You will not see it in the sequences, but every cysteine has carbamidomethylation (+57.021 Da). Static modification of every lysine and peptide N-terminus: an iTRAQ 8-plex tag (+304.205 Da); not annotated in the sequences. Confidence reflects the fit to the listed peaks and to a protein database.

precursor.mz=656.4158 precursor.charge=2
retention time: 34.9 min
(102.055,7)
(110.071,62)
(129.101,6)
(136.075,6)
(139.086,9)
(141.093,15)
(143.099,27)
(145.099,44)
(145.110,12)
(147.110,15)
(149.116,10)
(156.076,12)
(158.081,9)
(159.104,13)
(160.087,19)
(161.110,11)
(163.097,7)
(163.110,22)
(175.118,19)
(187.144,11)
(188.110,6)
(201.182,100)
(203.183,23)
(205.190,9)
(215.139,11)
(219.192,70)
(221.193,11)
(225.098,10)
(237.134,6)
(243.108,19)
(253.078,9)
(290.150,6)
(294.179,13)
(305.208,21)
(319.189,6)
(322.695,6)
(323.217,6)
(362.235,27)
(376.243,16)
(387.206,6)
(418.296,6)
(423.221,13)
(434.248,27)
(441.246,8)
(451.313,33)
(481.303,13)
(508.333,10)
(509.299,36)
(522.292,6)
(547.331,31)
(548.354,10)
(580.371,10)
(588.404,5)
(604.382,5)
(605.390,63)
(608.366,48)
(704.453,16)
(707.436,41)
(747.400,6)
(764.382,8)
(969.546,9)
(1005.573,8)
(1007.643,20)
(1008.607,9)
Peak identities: y1 = 451.313; y2 = 508.333; y3 = 605.390; y4 = 704.453; b1 = 362.235; b2 = 509.299; b3 = 608.366; b4 = 707.436; a2 = 481.303; a3 = 580.371; cleaved tag = 305.208
Match: GFVVPGK, 99%
PTMs: only the fixed ones | Chemical formula: C48[13C]14H102N14[15N]2O14 | Calculated monoisotopic mass: 1310.8172 Da | Error: -0.1 ppm | Intensity explained: 27% | Backbone bonds with an ion: 6 of 6 | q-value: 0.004 | Observed mass: 1310.817 Da | Order taken from the database: none

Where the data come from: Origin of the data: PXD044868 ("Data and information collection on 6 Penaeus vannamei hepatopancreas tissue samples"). Species of origin: Penaeus vannamei. Sample details: material: hepatopancreas; treatment: white spot syndrome virus infection; time: 12 h post infection. Protein digestion was performed with trypsin. Acquisition was done on Q Exactive HF.